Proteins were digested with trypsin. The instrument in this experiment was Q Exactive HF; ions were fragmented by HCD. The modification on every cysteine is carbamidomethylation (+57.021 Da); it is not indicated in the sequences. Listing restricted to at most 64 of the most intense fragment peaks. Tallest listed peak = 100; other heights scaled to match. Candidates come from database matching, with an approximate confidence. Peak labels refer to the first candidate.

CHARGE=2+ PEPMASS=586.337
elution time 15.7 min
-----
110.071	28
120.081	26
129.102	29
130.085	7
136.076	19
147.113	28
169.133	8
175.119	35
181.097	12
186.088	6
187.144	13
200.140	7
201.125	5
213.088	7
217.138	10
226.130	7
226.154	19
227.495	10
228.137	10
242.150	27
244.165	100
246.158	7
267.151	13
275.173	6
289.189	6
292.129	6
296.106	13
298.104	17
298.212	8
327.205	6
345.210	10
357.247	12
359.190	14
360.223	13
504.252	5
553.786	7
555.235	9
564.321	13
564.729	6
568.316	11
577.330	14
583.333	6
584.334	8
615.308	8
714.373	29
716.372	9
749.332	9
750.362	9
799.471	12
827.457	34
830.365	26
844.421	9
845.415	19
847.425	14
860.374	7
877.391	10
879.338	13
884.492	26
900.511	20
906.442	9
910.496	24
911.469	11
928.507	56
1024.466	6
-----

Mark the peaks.
244.165 = y2; 928.507 = b8; 827.457 = b7; 714.373 = b6; 129.102 = y1-H2O; 147.113 = y1; 910.496 = b8-H2O; 900.511 = a8; 226.154 = y2-H2O; 577.330 = parent-H2O++; 187.144 = a2; 799.471 = a7; 911.469 = b8-NH3; 345.210 = y3; 615.308 = b5; 130.085 = y1-NH3; 327.205 = y3-H2O

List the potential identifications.
TLDREVITPK
Estimated confidence: firm

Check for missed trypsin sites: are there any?
1 altogether: after R4.

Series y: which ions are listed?
y1, y2 and y3.